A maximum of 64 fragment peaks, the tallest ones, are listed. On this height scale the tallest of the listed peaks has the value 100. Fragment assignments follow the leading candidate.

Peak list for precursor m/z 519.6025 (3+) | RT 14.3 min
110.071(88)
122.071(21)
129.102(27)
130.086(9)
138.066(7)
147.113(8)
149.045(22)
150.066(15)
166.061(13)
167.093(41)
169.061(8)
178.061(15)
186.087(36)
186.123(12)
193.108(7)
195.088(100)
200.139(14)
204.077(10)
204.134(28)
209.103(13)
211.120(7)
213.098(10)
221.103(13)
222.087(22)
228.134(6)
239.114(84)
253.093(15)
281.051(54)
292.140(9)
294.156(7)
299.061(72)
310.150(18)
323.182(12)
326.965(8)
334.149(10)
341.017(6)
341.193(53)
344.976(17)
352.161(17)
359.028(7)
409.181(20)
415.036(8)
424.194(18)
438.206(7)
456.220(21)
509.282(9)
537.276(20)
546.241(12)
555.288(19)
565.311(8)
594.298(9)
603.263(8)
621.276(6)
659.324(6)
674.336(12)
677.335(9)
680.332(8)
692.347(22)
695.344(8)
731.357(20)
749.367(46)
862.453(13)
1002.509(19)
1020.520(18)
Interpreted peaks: 147.11 y1 +K, 204.13 y2 +G, 341.19 y3 +H, 456.22 y4 +D, 555.29 y5 +V, 692.35 y6 +H, 749.37 y7 +G, 862.45 y8 +I, 1020.52 y10 +GT, 239.11 b2 +TH, 310.15 b3 +A, 424.19 b4 +N, 537.28 b5 +I, 594.30 b6 +G, 695.34 b7 +T, 1002.51 b10 +IGH, 677.34 b13^2+ +VDH, 129.10 y1-18, 130.09 y1-17, 186.12 y2-18, 323.18 y3-18, 438.21 y4-18, 674.34 y6-18, 731.36 y7-18, 221.10 b2-18, 292.14 b3-18, 211.12 a2, 509.28 a5, 167.09 internal GH-28, 186.09 internal AN, 195.09 internal GH, 200.14 internal NI-28, 209.10 internal HA, 228.13 internal NI, 253.09 internal DH, 294.16 internal GHV, 352.16 internal HVD, 409.18 internal GHVD, 110.07 imm. H
Proposed sequence: THANIGTIGHVDHGK - 99%
Molecular formula: C66H105N23O21
Theoretical neutral mass: 1555.7855 Da
Precursor mass error: +0.1 ppm
Intensity explained: 70%
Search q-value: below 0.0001
Protein: Elongation factor Tu (tuf, A0A0B6AH72)
Position in protein: 11-25
Taxon: Priestia megaterium
Residues the ladder does not order: T1-H2

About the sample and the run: This one is from Priestia megaterium NBRC 15308 = ATCC 14581. Conditions of this sample: strain: NBRC 15308 (ATCC 14581). Proteins were digested with trypsin. Acquisition instrument: Q Exactive.